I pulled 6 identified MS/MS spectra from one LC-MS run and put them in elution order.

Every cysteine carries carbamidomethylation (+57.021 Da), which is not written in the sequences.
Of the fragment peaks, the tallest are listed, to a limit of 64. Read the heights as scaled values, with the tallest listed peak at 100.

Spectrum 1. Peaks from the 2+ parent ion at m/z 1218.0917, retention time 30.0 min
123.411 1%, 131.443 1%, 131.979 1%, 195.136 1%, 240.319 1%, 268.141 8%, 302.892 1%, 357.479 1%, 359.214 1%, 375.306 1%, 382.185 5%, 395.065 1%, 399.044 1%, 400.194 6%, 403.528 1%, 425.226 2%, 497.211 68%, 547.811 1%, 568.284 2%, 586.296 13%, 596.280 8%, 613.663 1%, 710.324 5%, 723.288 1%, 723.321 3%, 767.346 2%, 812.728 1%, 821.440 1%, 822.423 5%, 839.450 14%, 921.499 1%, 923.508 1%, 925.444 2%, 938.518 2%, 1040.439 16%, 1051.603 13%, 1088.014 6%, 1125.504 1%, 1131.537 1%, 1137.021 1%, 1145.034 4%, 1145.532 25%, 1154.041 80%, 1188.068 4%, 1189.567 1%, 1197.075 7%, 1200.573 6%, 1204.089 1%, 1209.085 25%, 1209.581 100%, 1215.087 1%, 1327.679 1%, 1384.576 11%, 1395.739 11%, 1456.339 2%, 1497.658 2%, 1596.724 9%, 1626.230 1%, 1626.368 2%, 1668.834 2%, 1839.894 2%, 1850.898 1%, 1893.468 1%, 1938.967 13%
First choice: [Gln->pyro-Glu]-QRNDVGGGGSESQELVPRPGGNNK
Confidence in the match: secure, 99%
Molecular formula: C98H159N35O38; Share of listed intensity explained: 67%; Precursor neutral mass: 2434.169 Da
Annotated peaks: b2 = 268.141, b3 = 382.185, b4 = 497.211, a5 = 568.284, y6 = 586.296, b5 = 596.280, b7 = 710.324, b8 = 767.346, y8-NH3 = 822.423, y8 = 839.450, y9-NH3 = 921.499, b18 2+ = 925.444, y9 = 938.518, b11 = 1040.439, y10 = 1051.603, b22 2+ = 1088.014, b23 2+ = 1145.034, p-H2O 2+ = 1209.085, p-NH3 2+ = 1209.581, b14 = 1384.576, y13 = 1395.739, b15 = 1497.658, b16 = 1596.724, y16 = 1668.834, y19 = 1839.894, y20 = 1938.967

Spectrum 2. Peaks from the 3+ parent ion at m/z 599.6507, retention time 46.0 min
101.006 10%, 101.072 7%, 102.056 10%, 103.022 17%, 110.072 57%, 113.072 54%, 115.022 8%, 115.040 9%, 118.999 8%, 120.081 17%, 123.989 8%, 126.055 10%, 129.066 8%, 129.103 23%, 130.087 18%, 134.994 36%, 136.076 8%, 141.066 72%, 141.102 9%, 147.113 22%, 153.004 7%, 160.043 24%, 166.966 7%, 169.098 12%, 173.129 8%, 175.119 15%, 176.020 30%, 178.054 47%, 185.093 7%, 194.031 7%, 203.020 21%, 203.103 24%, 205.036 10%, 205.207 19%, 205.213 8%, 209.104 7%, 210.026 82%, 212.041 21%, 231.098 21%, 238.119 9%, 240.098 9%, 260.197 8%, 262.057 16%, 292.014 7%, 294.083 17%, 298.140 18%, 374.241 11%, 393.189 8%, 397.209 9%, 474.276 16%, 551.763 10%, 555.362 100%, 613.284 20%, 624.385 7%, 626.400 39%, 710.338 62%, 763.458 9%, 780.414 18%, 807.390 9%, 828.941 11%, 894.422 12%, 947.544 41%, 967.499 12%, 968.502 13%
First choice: [Carbamyl]-PPPAEVTDPSHAPAVLR
Confidence in the match: probable, 90%
Molecular formula: C79H125N23O25; Share of listed intensity explained: 40%; Precursor neutral mass: 1795.930 Da
Annotated peaks: Imm-E = 102.056, Imm-H = 110.072, a1 = 113.072, b1 = 141.066, y1 = 175.119, b2 = 238.119, int(PAE) = 298.140, int(PSHA) = 393.189, int(PAEV) = 397.209, y9 2+ = 474.276, y5 = 555.362, int(PAEVTD) = 613.284, y6 = 626.400, y7 = 763.458, y15 2+ = 780.414, y16 2+ = 828.941, y9 = 947.544

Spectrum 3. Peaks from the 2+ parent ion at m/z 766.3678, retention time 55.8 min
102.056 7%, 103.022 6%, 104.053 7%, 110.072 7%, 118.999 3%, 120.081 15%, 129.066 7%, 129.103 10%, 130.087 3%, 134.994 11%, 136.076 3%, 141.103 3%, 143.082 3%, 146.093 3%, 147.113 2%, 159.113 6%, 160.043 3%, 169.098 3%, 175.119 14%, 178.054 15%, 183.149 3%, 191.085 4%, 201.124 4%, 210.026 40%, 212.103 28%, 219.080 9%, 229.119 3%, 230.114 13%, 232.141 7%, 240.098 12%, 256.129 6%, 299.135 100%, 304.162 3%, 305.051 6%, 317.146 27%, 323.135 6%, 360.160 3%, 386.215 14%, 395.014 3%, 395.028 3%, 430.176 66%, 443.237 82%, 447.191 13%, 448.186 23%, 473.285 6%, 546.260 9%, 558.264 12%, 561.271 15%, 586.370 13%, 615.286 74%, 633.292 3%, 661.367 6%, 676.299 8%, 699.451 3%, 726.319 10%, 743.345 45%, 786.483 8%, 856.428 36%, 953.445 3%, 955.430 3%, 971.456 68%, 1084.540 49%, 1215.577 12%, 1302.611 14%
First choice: [Carbamyl]-SVSMLDLQGDGPGGR
Confidence in the match: secure, 99%
Molecular formula: C61H102N20O24S; Share of listed intensity explained: 76%; Precursor neutral mass: 1530.721 Da
Annotated peaks: Imm-M = 104.053, y1 = 175.119, int(SM-CO) = 191.085, int(LD-CO) = 201.124, b2-H2O = 212.103, int(SM) = 219.080, int(LD) = 229.119, b2 = 230.114, y2 = 232.141, b3-H2O = 299.135, b3 = 317.146, int(MLD) = 360.160, y4 = 386.215, b4-H2O = 430.176, y5 = 443.237, int(SMLD) = 447.191, b4 = 448.186, y6 = 558.264, b5 = 561.271, y7 = 615.286, b6 = 676.299, y8-NH3 = 726.319, y8 = 743.345, y9 = 856.428, y10-H2O = 953.445, y10 = 971.456, y11 = 1084.540, y12 = 1215.577, y13 = 1302.611

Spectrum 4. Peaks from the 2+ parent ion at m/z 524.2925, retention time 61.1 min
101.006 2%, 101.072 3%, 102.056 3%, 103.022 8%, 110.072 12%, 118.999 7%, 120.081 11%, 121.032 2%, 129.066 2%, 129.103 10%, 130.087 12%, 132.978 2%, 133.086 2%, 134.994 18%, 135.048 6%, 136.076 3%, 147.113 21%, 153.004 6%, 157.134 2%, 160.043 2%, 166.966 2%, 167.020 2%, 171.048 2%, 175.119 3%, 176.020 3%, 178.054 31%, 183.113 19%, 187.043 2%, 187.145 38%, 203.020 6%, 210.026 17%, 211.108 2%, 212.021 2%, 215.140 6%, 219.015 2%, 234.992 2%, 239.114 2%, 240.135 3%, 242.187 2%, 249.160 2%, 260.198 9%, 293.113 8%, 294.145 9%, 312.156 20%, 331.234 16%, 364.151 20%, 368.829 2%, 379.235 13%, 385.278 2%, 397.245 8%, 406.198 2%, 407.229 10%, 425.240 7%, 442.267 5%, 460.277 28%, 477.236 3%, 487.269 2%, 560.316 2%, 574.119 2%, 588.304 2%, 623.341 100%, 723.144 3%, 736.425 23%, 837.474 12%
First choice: [Gln->pyro-Glu]-QVTLYEALK
Confidence in the match: secure, 99%
Molecular formula: C49H78N10O15; Share of listed intensity explained: 69%; Precursor neutral mass: 1046.570 Da
Annotated peaks: Imm-Q = 101.072, Imm-E = 102.056, y1-H2O = 129.103, y1-NH3 = 130.087, Imm-Y = 136.076, y1 = 147.113, a2 = 183.113, int(TL-CO) = 187.145, b2 = 211.108, int(TL) = 215.140, y2-H2O = 242.187, y2 = 260.198, int(YE) = 293.113, b3-H2O = 294.145, b3 = 312.156, y3 = 331.234, int(YEA) = 364.151, a4 = 397.245, int(LYE) = 406.198, b4-H2O = 407.229, b4 = 425.240, y4-H2O = 442.267, y4 = 460.277, int(LYEA) = 477.236, b5 = 588.304, y5 = 623.341, y6 = 736.425, y7 = 837.474

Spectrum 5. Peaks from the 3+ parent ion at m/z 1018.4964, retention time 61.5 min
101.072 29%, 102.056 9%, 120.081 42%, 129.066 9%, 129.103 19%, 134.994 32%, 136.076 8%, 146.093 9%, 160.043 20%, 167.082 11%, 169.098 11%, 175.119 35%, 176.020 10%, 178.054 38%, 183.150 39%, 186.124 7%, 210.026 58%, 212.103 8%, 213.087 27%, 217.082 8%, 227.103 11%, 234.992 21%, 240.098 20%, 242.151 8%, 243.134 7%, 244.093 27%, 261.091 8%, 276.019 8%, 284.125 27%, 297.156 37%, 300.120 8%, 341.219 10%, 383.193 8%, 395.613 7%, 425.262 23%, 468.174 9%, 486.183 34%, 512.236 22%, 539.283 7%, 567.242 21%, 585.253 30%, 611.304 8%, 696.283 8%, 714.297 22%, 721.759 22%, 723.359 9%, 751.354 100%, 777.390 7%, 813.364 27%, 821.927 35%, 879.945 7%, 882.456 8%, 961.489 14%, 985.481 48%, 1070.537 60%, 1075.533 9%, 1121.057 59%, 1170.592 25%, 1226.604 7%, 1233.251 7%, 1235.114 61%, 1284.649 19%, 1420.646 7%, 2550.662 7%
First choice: DSPDAVEVTGLPDDIPFRNPNTYDIHR
Confidence in the match: probable, 90%
Molecular formula: C133H201N37O46; Share of listed intensity explained: 51%; Precursor neutral mass: 3052.467 Da
Annotated peaks: Imm-E = 102.056, Imm-F = 120.081, Imm-Y = 136.076, y1 = 175.119, int(NP) = 212.103, int(PD) = 213.087, int(PDA) = 284.125, b3 = 300.120, int(PDAV) = 383.193, y3 = 425.262, b5-H2O = 468.174, b5 = 486.183, int(PDAVE) = 512.236, b6-H2O = 567.242, b6 = 585.253, int(PDAVEV) = 611.304, b7-H2O = 696.283, b7 = 714.297, b8 = 813.364, y13 2+ = 821.927, y16 2+ = 985.481, y18 2+ = 1070.537, y19 2+ = 1121.057, y20 2+ = 1170.592, y21-NH3 2+ = 1226.604, y21 2+ = 1235.114, y22 2+ = 1284.649

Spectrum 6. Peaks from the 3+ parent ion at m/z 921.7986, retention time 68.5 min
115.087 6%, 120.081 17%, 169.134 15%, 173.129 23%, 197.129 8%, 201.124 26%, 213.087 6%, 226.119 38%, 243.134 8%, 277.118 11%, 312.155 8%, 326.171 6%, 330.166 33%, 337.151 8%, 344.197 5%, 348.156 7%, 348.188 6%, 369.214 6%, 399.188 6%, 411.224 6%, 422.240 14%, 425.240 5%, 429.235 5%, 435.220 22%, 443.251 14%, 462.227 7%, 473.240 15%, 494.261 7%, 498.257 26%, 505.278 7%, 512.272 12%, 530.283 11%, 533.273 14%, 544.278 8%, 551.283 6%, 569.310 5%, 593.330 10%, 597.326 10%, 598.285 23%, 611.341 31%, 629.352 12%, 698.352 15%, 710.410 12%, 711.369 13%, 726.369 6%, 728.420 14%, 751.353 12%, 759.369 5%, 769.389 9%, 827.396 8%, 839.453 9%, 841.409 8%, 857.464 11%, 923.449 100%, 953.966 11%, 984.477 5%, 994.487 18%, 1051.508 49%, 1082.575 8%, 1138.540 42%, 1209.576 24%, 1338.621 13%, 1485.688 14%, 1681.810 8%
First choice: SLELSVVEPQPVFEASGAPDIYSSNK
Confidence in the match: secure, 99%
Molecular formula: C123H191N29O43; Share of listed intensity explained: 83%; Precursor neutral mass: 2762.374 Da
Annotated peaks: Imm-F = 120.081, int(PV-CO) = 169.134, a2 = 173.129, int(PV) = 197.129, b2 = 201.124, int(PD) = 213.087, int(PQ) = 226.119, int(LE) = 243.134, int(FE) = 277.118, b3-H2O = 312.155, int(VEP) = 326.171, b3 = 330.166, int(PVF) = 344.197, int(FEA) = 348.156, y3 = 348.188, int(PQPV) = 422.240, b4-H2O = 425.240, int(ELSV) = 429.235, y4 = 435.220, b4 = 443.251, y8 2+ = 462.227, int(PVFE) = 473.240, b5-H2O = 512.272, b5 = 530.283, int(PVFEA) = 544.278, int(PQPVF) = 569.310, y5 = 598.285, b6-H2O = 611.341, b6 = 629.352, int(PQPVFE) = 698.352, b7-H2O = 710.410, y6 = 711.369, b7 = 728.420, b8-H2O = 839.453, y16 2+ = 841.409, b8 = 857.464, y8 = 923.449, y18 2+ = 953.966, y9 = 994.487, y10 = 1051.508, b10 = 1082.575, y11 = 1138.540, y12 = 1209.576, y13 = 1338.621, y14 = 1485.688, y16 = 1681.810

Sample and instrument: The material is from Homo sapiens. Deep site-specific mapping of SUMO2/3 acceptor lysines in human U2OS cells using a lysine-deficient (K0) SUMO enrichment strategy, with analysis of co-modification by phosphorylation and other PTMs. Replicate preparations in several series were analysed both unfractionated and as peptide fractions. The sample: strain: U2OS; material: cells; method: Q Exactive HF; fraction: F1. The digestion used trypsin. Tandem mass spectra were obtained by HCD.